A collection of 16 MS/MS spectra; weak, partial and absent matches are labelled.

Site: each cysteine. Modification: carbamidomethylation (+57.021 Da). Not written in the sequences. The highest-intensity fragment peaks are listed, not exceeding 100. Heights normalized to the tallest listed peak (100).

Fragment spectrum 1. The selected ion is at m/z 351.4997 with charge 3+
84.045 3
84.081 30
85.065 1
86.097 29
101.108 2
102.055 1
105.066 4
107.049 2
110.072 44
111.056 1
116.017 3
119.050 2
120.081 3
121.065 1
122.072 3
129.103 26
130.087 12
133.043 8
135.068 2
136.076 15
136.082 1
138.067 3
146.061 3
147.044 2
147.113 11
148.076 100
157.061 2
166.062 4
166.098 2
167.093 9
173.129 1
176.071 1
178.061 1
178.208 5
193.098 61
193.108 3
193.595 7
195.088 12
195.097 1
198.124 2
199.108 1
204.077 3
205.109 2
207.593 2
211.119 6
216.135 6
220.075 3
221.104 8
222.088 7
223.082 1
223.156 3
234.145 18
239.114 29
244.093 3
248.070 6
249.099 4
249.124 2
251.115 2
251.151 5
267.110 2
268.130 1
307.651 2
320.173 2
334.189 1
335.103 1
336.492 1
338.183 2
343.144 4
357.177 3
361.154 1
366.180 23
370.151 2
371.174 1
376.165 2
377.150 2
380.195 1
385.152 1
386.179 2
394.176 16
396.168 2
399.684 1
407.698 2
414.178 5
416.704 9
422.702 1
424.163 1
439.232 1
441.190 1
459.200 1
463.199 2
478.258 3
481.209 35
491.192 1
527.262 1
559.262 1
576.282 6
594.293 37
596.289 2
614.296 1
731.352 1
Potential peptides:
1. LHDN[Deamidated]LDN[Deamidated]PL (probable, 85%)
2. none of these (outside chance, 15%)
Theoretical neutral mass: 1051.4822 Da
Neutral mass: 1051.477 Da
Order not shown by the fragments: L1-H2, D6-L9
Marked peaks: 86.097 is imm(L/I), 110.072 is imm(H), 223.156 is a2, 251.151 is b2, 338.183 is a3, 366.180 is b3, 463.199 is b4-H2O, 481.209 is b4, 576.282 is b5-H2O, 594.293 is b5

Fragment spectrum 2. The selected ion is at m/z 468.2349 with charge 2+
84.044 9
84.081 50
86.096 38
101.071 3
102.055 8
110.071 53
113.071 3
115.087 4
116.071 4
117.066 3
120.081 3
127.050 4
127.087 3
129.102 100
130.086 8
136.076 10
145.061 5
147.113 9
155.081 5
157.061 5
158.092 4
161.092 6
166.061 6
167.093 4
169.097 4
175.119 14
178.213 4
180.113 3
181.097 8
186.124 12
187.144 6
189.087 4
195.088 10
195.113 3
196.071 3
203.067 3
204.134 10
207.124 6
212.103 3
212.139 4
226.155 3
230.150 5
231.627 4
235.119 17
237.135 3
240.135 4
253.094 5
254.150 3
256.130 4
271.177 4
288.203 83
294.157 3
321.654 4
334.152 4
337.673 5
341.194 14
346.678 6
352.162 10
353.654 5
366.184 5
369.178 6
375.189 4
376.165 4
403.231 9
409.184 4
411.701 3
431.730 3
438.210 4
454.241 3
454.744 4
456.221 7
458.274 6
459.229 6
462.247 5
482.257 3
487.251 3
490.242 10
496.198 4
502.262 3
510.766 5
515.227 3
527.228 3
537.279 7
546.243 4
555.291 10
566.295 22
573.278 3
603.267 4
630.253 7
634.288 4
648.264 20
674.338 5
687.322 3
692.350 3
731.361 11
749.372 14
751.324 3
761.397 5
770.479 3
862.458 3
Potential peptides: no peptide assigned
Neutral mass: 934.455 Da

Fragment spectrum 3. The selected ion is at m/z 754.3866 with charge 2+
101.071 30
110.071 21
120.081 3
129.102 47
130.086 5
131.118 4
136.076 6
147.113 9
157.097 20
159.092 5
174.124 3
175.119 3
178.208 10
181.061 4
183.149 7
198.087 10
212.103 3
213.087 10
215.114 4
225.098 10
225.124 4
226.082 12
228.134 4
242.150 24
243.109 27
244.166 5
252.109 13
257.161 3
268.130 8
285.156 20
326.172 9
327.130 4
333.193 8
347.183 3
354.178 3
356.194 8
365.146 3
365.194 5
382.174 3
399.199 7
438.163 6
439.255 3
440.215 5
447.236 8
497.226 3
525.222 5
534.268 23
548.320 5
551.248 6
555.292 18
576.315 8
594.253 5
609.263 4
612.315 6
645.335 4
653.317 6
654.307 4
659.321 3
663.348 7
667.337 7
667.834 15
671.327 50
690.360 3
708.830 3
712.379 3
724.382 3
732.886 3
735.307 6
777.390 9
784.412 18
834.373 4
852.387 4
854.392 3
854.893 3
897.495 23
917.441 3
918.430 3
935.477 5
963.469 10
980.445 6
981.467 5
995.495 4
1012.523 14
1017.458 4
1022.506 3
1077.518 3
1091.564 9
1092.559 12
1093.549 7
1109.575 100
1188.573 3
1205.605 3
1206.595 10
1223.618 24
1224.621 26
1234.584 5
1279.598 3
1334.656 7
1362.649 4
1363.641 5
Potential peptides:
1. [Acetyl]-IQ[Deamidated]NPDLIHSNWK (uncertain, 55%)
2. [Acetyl]-IQNPDLIHSNWK with an M+1 precursor (outside chance, 30%)
Either deamidation, or the instrument picked a heavier isotope.
Neutral mass: 1506.759 Da
Marked peaks for the first candidate: 110.071 is imm(H), 129.102 is y1-H2O, 130.086 is y1-NH3, 147.113 is y1, 159.092 is imm(W), 212.103 is int NP, 213.087 is int PD, 225.098 is int HS, 326.172 is int PDL, 327.130 is int NPD, 333.193 is y2, 439.255 is int PDLI, 440.215 is int NPDL, 447.236 is y3, 525.222 is int HSNW, 534.268 is y4, 555.292 is y9++, 576.315 is int PDLIH, 612.315 is y10++, 653.317 is y5-H2O, 654.307 is y5-NH3, 663.348 is int PDLIHS, 667.834 is y11-H2O++, 671.327 is y5, 784.412 is y6, 897.495 is y7, 995.495 is y8-NH3, 1012.523 is y8, 1091.564 is y9-H2O, 1092.559 is y9-NH3, 1093.549 is y9-NH3 13C, 1109.575 is y9, 1205.605 is y10-H2O, 1206.595 is y10-NH3, 1223.618 is y10, 1224.621 is y10 13C, 1334.656 is y11-H2O

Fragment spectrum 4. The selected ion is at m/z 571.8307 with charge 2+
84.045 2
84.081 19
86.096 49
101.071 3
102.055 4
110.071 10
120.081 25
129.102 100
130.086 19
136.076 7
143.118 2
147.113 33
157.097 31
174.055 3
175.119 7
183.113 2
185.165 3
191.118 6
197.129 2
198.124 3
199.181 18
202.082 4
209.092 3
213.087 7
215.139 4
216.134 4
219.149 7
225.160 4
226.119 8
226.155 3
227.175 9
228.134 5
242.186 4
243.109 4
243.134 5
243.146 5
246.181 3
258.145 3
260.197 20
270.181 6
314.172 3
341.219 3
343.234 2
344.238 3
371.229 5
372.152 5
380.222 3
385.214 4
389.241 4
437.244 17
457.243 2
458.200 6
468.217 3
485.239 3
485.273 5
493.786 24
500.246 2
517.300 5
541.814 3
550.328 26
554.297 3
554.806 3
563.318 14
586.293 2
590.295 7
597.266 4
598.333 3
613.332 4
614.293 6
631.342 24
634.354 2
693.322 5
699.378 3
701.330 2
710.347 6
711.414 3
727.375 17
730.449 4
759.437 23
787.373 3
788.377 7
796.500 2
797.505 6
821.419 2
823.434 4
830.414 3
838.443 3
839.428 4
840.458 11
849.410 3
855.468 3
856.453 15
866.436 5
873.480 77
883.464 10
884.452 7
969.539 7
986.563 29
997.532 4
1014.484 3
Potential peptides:
1. [Acetyl]-IINKNQEIK with an M+1 precursor (probable, 90%)
Theoretical neutral mass: 1140.6503 Da
Neutral mass: 1141.647 Da (M+1 peak)
Order not shown by the fragments: none
Marked peaks: 84.045 is imm(E-H2O), 84.081 is imm(K-NH3), 86.096 is imm(L/I), 101.071 is imm(Q), 102.055 is imm(E), 129.102 is y1-H2O, 130.086 is y1-NH3, 147.113 is y1, 242.186 is y2-H2O, 260.197 is y2, 371.229 is y3-H2O, 372.152 is int NQE, 380.222 is y6++, 389.241 is y3, 437.244 is y7++, 485.239 is int NQEI, 485.273 is y8-NH3++, 493.786 is y8++, 500.246 is int KNQE, 517.300 is y4, 613.332 is y5-H2O, 631.342 is y5, 759.437 is y6, 855.468 is y7-H2O, 856.453 is y7-NH3, 873.480 is y7, 969.539 is y8-NH3, 986.563 is y8

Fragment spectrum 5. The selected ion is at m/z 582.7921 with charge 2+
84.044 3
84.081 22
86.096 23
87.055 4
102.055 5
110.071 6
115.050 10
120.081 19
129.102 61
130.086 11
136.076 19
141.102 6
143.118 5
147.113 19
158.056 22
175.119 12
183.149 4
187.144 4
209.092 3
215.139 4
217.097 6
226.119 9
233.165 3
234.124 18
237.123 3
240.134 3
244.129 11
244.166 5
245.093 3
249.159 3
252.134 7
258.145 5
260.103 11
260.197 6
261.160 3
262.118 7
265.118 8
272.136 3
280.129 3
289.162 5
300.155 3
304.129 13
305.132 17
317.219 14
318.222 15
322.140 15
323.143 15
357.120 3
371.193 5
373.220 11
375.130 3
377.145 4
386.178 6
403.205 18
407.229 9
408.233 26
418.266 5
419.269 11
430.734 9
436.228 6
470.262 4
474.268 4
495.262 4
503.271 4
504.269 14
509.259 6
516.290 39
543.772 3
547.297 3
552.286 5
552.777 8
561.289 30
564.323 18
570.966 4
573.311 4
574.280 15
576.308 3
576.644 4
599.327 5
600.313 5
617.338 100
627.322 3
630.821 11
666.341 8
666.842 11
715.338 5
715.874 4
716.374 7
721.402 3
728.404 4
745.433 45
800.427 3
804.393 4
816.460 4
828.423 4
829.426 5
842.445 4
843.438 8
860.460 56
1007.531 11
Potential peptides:
1. [Acetyl]-NFDKTLNNR with an M+1 precursor (probable, 90%)
Theoretical neutral mass: 1162.5731 Da
Neutral mass: 1163.570 Da (M+1 peak)
Order not shown by the fragments: none
Marked peaks: 84.081 is imm(K-NH3), 86.096 is imm(L/I), 87.055 is imm(N), 120.081 is imm(F), 175.119 is y1, 187.144 is int TL-CO, 215.139 is int TL, 244.129 is int DK, 272.136 is y2-NH3, 289.162 is y2, 304.129 is b2, 373.220 is y6++, 386.178 is y3-NH3, 403.205 is y3, 430.734 is y7++, 495.262 is y8-H2O++, 504.269 is y8++, 516.290 is y4, 599.327 is y5-H2O, 600.313 is y5-NH3, 617.338 is y5, 728.404 is y6-NH3, 745.433 is y6, 842.445 is y7-H2O, 843.438 is y7-NH3, 860.460 is y7, 1007.531 is y8

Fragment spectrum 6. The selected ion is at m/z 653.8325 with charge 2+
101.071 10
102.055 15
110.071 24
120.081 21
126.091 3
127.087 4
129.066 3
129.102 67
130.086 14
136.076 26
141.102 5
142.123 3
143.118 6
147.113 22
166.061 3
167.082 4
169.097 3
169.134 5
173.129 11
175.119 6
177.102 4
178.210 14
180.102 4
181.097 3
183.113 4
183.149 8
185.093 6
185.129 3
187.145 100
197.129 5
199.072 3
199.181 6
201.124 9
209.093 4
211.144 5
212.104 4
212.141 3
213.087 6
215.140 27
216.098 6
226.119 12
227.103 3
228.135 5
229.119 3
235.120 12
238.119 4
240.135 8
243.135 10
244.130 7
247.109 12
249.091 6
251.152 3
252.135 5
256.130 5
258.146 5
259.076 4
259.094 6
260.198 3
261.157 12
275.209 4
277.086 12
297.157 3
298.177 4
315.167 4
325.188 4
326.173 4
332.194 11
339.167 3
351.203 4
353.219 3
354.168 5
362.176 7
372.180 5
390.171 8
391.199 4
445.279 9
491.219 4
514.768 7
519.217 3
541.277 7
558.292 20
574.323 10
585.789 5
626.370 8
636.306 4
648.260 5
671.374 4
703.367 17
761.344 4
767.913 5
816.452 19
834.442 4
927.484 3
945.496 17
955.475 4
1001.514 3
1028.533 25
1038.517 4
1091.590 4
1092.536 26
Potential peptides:
1. TIM[Oxidation]ELEELANK (secure, 99%)
Theoretical neutral mass: 1305.6486 Da
Neutral mass: 1305.650 Da
Order not shown by the fragments: T1-I2
Marked peaks: 102.055 is imm(E), 129.102 is y1-H2O, 130.086 is y1-NH3, 147.113 is y1, 187.145 is a2, 197.129 is b2-H2O, 215.140 is b2, 244.130 is y2-NH3, 261.157 is y2, 298.177 is b3-CH4SO, 315.167 is y3-NH3, 332.194 is y3, 354.168 is int ELE-H2O, 362.176 is b3, 372.180 is int ELE, 390.171 is int IM[Oxidation]E, 445.279 is y4, 491.219 is b4, 519.217 is int M[Oxidation]ELE, 574.323 is y5, 703.367 is y6, 816.452 is y7, 927.484 is y8-H2O, 945.496 is y8, 1028.533 is y9-CH4SO, 1092.536 is y9

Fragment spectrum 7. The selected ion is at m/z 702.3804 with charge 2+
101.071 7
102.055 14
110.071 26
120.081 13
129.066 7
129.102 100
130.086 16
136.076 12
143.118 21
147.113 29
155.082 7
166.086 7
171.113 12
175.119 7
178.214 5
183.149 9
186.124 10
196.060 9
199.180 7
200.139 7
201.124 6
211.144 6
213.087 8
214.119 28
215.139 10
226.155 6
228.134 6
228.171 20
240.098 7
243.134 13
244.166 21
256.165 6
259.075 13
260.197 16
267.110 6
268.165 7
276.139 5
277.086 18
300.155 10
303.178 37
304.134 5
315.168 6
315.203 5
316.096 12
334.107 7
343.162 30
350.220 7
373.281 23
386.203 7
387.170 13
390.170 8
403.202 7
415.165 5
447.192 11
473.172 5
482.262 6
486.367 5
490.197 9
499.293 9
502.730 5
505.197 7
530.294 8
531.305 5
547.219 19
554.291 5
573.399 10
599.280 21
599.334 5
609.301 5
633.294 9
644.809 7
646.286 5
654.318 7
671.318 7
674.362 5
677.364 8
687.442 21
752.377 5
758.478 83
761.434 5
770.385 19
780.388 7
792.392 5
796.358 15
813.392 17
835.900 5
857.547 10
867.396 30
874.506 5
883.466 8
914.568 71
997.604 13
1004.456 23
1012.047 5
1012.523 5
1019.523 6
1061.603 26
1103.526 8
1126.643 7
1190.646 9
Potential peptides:
1. [Acetyl]-GIEM[Oxidation]GVANSILIK with an M+1 precursor (probable, 90%)
Theoretical neutral mass: 1401.7538 Da
Neutral mass: 1402.746 Da (M+1 peak)
Order not shown by the fragments: G1-I2
Marked peaks: 102.055 is imm(E), 129.102 is y1-H2O, 130.086 is y1-NH3, 147.113 is y1, 228.134 is int GVA, 260.197 is y2, 304.134 is int M[Oxidation]GV, 315.168 is int NSI, 316.096 is int EM[Oxidation]G-H2O, 334.107 is int EM[Oxidation]G, 373.281 is y3, 386.203 is int ANSI, 390.170 is int IEM[Oxidation], 447.192 is int IEM[Oxidation]G, 486.367 is y4, 531.305 is y10++, 573.399 is y5, 687.442 is y6, 758.478 is y7, 857.547 is y8, 914.568 is y9, 997.604 is y10-CH4SO, 1061.603 is y10, 1126.643 is y11-CH4SO, 1190.646 is y11

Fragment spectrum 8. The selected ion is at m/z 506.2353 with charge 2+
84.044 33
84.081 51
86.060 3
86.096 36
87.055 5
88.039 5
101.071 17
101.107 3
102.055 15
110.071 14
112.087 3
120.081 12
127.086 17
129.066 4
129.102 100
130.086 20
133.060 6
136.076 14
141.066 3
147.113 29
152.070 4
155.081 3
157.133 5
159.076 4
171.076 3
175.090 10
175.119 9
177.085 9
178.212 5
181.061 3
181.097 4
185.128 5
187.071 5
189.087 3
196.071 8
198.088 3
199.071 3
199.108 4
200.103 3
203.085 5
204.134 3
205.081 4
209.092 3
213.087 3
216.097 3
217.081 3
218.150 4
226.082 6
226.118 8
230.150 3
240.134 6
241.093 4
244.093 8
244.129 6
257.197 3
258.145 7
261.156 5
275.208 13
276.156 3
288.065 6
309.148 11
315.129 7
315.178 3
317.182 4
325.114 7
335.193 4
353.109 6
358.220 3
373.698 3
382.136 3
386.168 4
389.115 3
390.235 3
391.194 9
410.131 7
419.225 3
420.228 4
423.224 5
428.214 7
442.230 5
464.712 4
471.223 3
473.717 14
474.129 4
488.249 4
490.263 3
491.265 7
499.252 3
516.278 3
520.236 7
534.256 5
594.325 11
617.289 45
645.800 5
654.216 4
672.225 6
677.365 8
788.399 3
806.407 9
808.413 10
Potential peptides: unidentified
Neutral mass: 1010.456 Da

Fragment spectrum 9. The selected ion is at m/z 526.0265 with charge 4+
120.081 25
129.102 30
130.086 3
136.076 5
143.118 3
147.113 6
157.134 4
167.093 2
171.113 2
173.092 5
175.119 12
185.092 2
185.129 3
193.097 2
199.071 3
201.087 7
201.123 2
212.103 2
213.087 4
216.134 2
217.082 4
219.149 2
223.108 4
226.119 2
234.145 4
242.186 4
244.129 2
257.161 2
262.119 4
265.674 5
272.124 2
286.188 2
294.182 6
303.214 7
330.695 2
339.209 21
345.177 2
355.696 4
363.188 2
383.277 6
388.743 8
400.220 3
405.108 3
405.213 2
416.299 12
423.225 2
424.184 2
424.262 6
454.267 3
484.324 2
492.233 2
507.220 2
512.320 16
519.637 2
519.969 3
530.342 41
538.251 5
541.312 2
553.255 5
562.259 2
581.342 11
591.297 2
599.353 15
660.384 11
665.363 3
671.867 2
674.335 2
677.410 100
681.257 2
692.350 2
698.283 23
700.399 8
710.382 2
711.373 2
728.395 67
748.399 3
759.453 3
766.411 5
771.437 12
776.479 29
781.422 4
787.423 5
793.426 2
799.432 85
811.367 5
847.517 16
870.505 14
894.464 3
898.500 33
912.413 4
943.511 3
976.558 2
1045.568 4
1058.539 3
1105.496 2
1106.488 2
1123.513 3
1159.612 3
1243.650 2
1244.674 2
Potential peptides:
1. [Acetyl]-KY[Phospho]QINENISIVFIKNR (favoured, 70%)
2. [Acetyl]-KYQINENIS[Phospho]IVFIKNR (outside chance, 20%)
The doubt is over which residue is modified.
Neutral mass: 2100.077 Da
Marked peaks for the first candidate: 120.081 is imm(F), 136.076 is imm(Y), 143.118 is a1, 171.113 is b1, 175.119 is y1, 257.161 is y4-NH3++, 265.674 is y4++, 330.695 is y5-NH3++, 339.209 is y5++, 388.743 is y6++, 530.342 is y4, 660.384 is y5-NH3, 677.410 is y5, 759.453 is y6-NH3, 771.437 is y13-H2O++, 776.479 is y6

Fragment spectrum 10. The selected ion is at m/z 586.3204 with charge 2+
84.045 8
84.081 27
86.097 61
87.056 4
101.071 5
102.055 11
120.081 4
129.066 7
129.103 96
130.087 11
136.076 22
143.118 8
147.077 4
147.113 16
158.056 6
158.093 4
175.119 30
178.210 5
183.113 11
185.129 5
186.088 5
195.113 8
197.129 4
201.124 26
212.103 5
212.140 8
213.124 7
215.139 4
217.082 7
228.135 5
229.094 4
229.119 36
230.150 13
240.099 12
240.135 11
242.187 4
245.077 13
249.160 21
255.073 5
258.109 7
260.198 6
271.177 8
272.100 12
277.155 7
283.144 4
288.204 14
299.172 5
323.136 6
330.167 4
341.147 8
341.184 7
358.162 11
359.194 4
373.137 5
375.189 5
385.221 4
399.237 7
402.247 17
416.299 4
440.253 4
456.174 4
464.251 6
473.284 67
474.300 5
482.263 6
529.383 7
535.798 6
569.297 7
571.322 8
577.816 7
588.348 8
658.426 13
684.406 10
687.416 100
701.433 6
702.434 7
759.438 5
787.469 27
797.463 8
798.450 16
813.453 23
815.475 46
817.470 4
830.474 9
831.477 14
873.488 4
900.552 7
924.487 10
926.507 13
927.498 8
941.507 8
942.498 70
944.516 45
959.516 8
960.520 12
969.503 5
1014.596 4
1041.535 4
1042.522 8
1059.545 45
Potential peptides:
1. N[Deamidated]KNN[Deamidated]ILANIR (outside chance, 35%)
2. N[Deamidated]KN[Deamidated]NILANIR (outside chance, 25%)
3. NKN[Deamidated]N[Deamidated]ILANIR (outside chance, 25%)
The doubt is over which residue is modified.
Neutral mass: 1170.626 Da
Marked peaks for the first candidate: 84.081 is imm(K-NH3), 86.097 is imm(L/I), 87.056 is imm(N), 158.093 is y1-NH3, 175.119 is y1, 271.177 is y2-NH3, 288.204 is y2, 341.147 is b3-NH3, 341.184 is b6-H2O++, 385.221 is y3-NH3, 402.247 is y3, 456.174 is b4-NH3, 473.284 is y4, 577.816 is parent-NH3++

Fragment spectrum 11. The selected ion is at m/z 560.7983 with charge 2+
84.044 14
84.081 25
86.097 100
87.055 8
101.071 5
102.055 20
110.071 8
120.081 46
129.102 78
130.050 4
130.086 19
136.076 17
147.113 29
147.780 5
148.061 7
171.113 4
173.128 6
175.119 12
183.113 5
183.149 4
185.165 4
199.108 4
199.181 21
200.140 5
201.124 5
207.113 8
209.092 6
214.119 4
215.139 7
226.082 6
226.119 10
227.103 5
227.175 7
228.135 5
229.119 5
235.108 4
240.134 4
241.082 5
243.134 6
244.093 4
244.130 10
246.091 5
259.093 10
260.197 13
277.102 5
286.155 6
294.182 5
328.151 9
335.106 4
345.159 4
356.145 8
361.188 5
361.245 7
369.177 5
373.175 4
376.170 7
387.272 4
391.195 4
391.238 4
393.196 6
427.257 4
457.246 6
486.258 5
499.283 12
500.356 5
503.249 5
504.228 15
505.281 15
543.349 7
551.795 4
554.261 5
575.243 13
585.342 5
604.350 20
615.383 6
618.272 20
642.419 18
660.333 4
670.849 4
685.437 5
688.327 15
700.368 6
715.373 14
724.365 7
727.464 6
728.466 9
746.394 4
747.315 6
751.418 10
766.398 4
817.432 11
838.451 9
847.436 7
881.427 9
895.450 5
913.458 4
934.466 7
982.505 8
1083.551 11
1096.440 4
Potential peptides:
1. KN[Deamidated]FDQNLLK (probable, 90%)
Theoretical neutral mass: 1119.5924 Da
Neutral mass: 1119.582 Da
Order not shown by the fragments: K1-N2, Q5-L7
Marked peaks: 84.044 is imm(Q-NH3), 84.081 is imm(K-NH3), 86.097 is imm(L/I), 87.055 is imm(N), 101.071 is imm(Q), 120.081 is imm(F), 129.102 is y1-H2O, 130.086 is y1-NH3, 147.113 is y1, 226.119 is b2-H2O, 227.103 is b2-NH3, 244.130 is b2, 260.197 is y2, 391.195 is b3, 551.795 is parent-H2O++, 615.383 is y5

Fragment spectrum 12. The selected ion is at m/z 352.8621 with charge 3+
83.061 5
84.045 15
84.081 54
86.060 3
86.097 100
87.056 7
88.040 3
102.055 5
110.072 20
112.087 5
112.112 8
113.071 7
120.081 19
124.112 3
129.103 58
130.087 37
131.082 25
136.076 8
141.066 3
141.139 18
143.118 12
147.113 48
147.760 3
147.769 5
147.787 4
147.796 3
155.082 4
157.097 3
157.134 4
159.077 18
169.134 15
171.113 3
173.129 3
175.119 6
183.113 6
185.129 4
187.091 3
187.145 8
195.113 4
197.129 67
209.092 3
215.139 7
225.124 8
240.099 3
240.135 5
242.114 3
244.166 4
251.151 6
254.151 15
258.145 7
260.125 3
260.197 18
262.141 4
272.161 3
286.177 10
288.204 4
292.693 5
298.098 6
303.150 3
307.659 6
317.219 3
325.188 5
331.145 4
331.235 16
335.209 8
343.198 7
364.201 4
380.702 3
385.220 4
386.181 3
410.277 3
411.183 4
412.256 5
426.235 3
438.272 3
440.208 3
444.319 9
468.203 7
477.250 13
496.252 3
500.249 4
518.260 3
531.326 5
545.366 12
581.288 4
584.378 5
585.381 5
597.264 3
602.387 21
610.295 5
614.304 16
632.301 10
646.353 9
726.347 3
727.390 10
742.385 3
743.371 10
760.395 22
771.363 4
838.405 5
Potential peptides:
1. ASGLLHCGIK with an M+1 precursor (secure, 98%)
Theoretical neutral mass: 1054.5593 Da
Neutral mass: 1055.564 Da (M+1 peak)
Order not shown by the fragments: A1-S2, G3-L4
Marked peaks: 84.081 is imm(K-NH3), 86.097 is imm(L/I), 110.072 is imm(H), 129.103 is y1-H2O, 130.087 is y1-NH3, 131.082 is a2, 141.066 is b2-H2O, 147.113 is y1, 159.077 is b2, 240.135 is int SGL-H2O, 258.145 is int SGL, 260.197 is y2, 307.659 is y5++, 317.219 is y3, 331.145 is int CGI, 364.201 is y6++, 411.183 is int LHC, 468.203 is int LHCG, 477.250 is y4, 614.304 is y5, 727.390 is y6

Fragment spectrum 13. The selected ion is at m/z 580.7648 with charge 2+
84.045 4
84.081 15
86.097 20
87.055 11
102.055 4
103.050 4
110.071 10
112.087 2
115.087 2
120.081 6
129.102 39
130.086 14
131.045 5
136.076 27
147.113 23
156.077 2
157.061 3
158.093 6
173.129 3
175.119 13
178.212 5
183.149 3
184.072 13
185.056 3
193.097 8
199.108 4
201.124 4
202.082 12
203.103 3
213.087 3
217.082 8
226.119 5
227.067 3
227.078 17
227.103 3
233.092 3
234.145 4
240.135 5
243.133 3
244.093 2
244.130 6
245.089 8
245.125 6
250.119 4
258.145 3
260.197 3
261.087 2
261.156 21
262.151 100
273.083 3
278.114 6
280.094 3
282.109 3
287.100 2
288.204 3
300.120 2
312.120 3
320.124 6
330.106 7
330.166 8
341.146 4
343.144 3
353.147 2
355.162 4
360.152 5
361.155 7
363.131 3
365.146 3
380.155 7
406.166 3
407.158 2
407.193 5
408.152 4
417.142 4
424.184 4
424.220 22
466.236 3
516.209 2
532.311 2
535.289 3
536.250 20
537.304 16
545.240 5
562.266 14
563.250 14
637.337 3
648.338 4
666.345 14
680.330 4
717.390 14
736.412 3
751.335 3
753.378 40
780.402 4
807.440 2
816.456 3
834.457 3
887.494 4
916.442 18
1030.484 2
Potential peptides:
1. [Acetyl]-SNYSEIYNK with an M+1 precursor (probable, 85%)
2. none of these (outside chance, 15%)
Theoretical neutral mass: 1158.5193 Da
Neutral mass: 1159.515 Da (M+1 peak)
Order not shown by the fragments: none
Marked peaks: 84.045 is imm(E-H2O), 84.081 is imm(K-NH3), 86.097 is imm(L/I), 87.055 is imm(N), 102.055 is a1, 129.102 is y1-H2O, 130.086 is y1-NH3, 136.076 is imm(Y), 147.113 is y1, 227.067 is b2-NH3, 244.093 is b2, 244.130 is y2-NH3, 261.156 is y2, 330.166 is int SEI, 365.146 is int NYS, 407.158 is b3, 407.193 is y3-NH3, 424.220 is y3, 537.304 is y4, 648.338 is y5-H2O, 666.345 is y5, 753.378 is y6, 916.442 is y7, 1030.484 is y8

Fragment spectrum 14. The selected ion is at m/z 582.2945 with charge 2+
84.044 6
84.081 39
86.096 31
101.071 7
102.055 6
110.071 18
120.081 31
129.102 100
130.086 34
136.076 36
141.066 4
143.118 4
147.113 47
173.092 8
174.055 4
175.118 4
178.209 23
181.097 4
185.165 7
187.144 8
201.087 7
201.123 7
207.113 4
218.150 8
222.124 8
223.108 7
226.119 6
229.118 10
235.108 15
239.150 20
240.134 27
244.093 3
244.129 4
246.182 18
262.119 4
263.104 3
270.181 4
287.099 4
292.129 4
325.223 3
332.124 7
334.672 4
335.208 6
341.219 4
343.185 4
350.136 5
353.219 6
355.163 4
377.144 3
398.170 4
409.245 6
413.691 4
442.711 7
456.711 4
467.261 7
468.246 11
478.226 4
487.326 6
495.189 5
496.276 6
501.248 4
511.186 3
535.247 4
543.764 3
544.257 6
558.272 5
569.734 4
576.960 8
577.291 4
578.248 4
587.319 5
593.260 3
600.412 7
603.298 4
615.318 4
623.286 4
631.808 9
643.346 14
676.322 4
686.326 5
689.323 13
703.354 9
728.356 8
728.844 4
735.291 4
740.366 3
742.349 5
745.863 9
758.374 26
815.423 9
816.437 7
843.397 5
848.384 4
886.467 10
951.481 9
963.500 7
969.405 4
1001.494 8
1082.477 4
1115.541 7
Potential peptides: no confident match
Neutral mass: 1162.574 Da

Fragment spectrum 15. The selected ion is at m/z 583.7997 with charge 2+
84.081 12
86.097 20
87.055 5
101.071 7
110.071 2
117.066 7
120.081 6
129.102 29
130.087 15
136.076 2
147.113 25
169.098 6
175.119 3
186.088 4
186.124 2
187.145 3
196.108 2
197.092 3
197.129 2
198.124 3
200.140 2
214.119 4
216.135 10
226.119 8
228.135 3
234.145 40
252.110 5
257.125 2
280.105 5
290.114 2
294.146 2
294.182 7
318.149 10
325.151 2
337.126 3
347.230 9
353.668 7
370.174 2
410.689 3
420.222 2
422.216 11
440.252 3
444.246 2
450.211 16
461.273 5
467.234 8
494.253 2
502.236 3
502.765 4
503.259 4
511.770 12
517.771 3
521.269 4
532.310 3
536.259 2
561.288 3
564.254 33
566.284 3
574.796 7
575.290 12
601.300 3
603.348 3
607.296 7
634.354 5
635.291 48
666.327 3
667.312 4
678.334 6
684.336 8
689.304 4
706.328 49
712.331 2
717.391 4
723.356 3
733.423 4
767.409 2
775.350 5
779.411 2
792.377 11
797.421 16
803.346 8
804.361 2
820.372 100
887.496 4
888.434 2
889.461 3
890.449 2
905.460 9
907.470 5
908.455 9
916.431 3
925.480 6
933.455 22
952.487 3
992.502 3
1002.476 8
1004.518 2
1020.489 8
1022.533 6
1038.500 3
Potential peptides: unidentified
Neutral mass: 1165.585 Da

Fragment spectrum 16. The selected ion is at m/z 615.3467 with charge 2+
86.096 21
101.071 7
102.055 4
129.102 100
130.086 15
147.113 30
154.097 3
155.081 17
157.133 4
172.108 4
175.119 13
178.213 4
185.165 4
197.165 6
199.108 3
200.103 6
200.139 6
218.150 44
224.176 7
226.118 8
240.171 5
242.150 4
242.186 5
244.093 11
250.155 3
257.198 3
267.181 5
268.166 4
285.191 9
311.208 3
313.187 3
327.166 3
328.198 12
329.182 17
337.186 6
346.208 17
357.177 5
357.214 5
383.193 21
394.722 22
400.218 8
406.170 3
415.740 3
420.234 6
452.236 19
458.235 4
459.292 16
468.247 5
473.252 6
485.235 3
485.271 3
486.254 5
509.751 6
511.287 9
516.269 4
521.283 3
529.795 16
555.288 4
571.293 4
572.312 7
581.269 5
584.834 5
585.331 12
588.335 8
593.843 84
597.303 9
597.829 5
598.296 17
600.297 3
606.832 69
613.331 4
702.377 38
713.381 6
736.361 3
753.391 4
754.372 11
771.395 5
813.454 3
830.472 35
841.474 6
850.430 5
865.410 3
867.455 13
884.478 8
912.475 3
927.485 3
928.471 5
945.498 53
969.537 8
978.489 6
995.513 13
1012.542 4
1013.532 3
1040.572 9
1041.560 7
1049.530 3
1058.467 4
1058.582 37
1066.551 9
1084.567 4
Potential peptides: unassigned
Neutral mass: 1228.679 Da

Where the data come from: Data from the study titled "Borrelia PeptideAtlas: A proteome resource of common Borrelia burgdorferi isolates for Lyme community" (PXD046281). Sample: Borreliella burgdorferi.